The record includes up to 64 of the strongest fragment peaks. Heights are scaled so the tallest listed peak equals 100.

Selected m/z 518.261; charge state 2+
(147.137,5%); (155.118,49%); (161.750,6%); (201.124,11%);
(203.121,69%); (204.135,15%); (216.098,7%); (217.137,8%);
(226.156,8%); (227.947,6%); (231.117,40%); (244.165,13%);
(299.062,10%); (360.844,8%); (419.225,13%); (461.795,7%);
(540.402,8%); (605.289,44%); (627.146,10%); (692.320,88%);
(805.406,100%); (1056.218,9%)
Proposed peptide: VMISGESGAGK
Assignment confidence: 99%
Modifications: none
Backbone bonds with an ion: 5 of 10
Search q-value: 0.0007
Protein: Unconventional myosin-Ic (MYO1C, O00159)
Protein positions: 136-146
Residues whose order the peaks leave open: V1-M2, G5-E6, S7-A9, G10-K11
Fragment assignments:
internal IS: 201.124
a2: 203.121
y2: 204.135
internal SGA: 216.098
b2: 231.117
y5: 419.225
y7: 605.289
y8: 692.320
y9: 805.406

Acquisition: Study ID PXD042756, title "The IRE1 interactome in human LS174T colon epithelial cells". This one is from Homo sapiens. Sample details: strain: LS174T; material: colon epithelial cell line. The protein sample was treated with trypsin for digestion. MS instrument: Q Exactive. Fragment peaks have been charge-reduced to 1+ wherever their charge could be determined.